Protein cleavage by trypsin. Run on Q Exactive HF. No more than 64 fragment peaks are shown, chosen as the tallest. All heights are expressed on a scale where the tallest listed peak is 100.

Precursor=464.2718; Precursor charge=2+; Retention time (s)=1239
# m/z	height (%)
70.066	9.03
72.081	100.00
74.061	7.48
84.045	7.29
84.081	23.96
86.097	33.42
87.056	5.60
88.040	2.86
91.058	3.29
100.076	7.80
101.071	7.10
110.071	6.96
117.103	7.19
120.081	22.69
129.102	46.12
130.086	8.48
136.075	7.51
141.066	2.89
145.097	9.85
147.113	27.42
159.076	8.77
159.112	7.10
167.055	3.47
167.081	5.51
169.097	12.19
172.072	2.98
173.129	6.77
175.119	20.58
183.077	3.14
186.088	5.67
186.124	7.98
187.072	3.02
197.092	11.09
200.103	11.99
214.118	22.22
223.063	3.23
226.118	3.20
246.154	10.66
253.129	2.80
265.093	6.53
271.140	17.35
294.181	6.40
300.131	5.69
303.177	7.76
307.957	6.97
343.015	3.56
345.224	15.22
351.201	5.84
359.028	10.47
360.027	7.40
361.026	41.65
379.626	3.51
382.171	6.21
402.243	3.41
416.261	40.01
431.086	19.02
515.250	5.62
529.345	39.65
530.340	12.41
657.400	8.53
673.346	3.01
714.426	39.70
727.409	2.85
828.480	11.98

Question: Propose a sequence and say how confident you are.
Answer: VNGQLAVAR, very high

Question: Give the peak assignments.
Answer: 72.081 is imm(V); 416.261 is y4; 714.426 is y7; 529.345 is y5; 86.097 is imm(L/I); 214.118 is b2; 175.119 is y1; 271.140 is b3; 345.224 is y3; 197.092 is b2-NH3; 246.154 is y2; 657.400 is y6; 186.124 is a2; 84.045 is imm(Q-NH3); 101.071 is imm(Q); 382.171 is b4-NH3; 300.131 is internal-NGQ; 186.088 is internal-GQ; 87.056 is imm(N); 172.072 is internal-NG; 253.129 is b3-H2O